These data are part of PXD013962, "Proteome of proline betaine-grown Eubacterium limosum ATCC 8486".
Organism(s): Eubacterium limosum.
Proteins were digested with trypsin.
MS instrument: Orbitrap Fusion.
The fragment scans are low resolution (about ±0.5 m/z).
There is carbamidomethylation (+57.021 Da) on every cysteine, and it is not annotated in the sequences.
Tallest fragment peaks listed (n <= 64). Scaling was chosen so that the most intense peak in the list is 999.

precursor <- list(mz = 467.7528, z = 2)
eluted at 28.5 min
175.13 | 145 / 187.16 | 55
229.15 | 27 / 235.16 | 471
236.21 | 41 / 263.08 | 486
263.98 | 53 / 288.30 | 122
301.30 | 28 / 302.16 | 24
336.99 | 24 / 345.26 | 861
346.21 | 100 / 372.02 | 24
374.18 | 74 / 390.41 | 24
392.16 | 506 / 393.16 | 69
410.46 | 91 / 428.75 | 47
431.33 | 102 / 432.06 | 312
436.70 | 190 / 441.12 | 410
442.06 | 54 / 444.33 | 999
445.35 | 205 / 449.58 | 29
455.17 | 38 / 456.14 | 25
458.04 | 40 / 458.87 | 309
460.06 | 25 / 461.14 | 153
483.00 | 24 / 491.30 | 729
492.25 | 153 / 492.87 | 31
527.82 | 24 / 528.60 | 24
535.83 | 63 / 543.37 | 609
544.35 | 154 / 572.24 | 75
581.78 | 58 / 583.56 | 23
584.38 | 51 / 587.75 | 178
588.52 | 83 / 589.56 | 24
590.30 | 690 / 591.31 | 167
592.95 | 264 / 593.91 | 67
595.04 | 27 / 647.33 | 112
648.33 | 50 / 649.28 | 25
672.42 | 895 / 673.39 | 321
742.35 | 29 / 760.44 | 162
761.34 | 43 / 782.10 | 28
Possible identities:
- DFEVVGIR (confident, 99%)
PTMs: none
Calculated mass: 933.4920 Da
Precursor error: -1.0 ppm
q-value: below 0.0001
Observed mass: 933.491 Da
Fragment ions: 444.33 y(4); 672.42 y(6); 345.26 y(3); 491.30 b(4); 590.30 b(5); 543.37 y(5); 392.16 b(3); 263.08 b(2); 235.16 a(2); 673.39 y(6) iso1; 458.87 prec-H2O++; 445.35 y(4) iso1; 591.31 b(5) iso1; 760.44 b(7); 544.35 y(5) iso1; 492.25 b(4) iso1; 175.13 y(1); 288.30 y(2); 647.33 b(6); 410.46 y(7)++; 572.24 b(5)-H2O; 374.18 b(3)-H2O; 393.16 b(3) iso1; 648.33 b(6) iso1; 761.34 b(7) iso1; 742.35 b(7)-H2O